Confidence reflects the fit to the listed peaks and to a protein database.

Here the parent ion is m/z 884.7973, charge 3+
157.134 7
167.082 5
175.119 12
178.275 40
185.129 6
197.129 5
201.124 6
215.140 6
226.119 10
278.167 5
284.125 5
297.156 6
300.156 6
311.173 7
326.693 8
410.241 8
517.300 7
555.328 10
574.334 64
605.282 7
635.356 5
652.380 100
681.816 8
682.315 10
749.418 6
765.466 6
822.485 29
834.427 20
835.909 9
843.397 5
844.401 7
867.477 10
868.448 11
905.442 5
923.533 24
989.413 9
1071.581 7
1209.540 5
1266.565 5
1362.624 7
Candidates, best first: none found
Observed mass: 2651.370 Da

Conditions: The study covers Saccharomyces cerevisiae and Homo sapiens. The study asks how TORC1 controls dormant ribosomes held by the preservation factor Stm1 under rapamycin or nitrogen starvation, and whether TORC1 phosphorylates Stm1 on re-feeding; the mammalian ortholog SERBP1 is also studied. Spectrometer: Orbitrap Fusion Lumos.